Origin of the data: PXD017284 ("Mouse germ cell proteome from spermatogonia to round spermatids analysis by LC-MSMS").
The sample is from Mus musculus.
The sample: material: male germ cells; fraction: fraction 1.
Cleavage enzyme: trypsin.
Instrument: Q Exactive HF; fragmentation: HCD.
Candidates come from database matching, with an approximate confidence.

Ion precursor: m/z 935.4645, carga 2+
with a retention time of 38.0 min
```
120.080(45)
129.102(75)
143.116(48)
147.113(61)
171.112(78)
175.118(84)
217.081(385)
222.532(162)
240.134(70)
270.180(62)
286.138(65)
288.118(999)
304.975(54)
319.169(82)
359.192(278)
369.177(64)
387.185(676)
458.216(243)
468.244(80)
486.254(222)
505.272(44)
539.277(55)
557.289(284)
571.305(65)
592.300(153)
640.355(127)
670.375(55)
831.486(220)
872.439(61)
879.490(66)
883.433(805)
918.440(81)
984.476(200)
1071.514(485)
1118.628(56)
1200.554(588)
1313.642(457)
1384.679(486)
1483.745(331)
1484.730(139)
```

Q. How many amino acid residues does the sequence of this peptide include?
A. Its length is 19 residues.

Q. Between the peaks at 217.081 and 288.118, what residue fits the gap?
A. It works out to 71.037, which fits alanine (A) (residue mass 71.037).

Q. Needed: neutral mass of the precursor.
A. By the relation M = (m/z − 1.00728) × 2, M is 1868.914 Da.

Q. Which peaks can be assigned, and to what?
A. 175.118 y1; 319.169 y3; 505.272 y5; 592.300 y6; 883.433 y9; 984.476 y10; 1071.514 y11; 1200.554 y12; 1313.642 y13; 1384.679 y14; 1483.745 y15; 217.081 b2; 288.118 b3; 387.185 b4; 486.254 b5; 557.289 b6; 670.375 b7; 369.177 b4-18; 468.244 b5-18; 539.277 b6-18; 359.192 a4; 143.116 int AV-28; 171.112 int AV; 270.180 int AVV; 286.138 int DAV

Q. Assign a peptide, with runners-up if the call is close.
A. TDAVVAIESTPGHSSVSGR (0.99)

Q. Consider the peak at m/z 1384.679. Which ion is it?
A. Peak at m/z 1384.679, assigned y14: the last 14 residues (AIESTPGHSSVSGR), charge 1+.

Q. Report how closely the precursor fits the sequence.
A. Taking 935.4687 as the calculated m/z, the error equals -4.5 ppm.

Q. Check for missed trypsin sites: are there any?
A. No, none.